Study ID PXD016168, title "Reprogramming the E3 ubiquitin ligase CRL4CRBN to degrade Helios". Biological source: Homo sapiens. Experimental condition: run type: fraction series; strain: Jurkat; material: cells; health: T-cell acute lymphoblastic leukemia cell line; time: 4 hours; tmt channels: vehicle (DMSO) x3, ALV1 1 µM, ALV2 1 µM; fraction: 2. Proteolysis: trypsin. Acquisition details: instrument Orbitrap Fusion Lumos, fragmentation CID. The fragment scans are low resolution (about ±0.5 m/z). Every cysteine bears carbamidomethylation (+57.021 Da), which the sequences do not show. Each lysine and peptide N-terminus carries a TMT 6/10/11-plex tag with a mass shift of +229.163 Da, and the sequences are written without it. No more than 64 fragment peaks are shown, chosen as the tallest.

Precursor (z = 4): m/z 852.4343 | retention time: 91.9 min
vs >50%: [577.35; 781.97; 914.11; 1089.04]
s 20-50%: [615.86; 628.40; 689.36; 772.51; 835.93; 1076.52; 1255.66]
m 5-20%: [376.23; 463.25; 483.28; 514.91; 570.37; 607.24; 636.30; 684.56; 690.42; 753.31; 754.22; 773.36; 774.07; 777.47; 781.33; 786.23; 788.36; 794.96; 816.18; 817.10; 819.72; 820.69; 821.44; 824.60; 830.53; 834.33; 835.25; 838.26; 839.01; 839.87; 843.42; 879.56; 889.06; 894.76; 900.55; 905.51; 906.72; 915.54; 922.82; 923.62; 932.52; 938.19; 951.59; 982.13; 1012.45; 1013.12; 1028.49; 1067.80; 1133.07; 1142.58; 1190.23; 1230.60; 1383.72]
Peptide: GPVGSGSSGINIQCSTIGQM[Oxidation]PNNQSINSK (prob. 99%)
Modified residues: oxidation on M20
Chemical formula: C134[13C]8H238N40[15N]2O50S2
Calculated mass: 3405.7022 Da
Mass error: +1.7 ppm
Intensity explained: 68%
Source protein: Trinucleotide repeat-containing gene 6A protein (TNRC6A, Q8NDV7)
Protein's organism: Homo sapiens
Stretches of unproven order: G1-V3, G4-G9, T16-I17, P21-N23
Explained peaks: 376.23: y(1); 463.25: y(2); 483.28: b(3); 514.91: b(10)(2+); 577.35: y(3); 615.86: y(9)(2+); 628.40: b(12)(2+); 689.36: y(10)(2+); 690.42: y(4); 753.31: b(7)-H2O or y(11)(2+); 772.51: b(14)(2+); 777.47: y(5); 781.97: y(12)(2+); 816.18: b(15)(2+); 889.06: y(14)(2+); 905.51: y(6); 914.11: b(17)-H2O(2+); 915.54: b(9); 932.52: y(15)(2+); 951.59: b(18)(2+); 1012.45: y(16)(2+); 1028.49: b(10); 1076.52: y(17)(2+); 1089.04: b(20)(2+); 1133.07: y(18)(2+); 1142.58: b(11); 1190.23: y(19)(2+); 1230.60: y(9); 1255.66: b(12); 1383.72: b(13)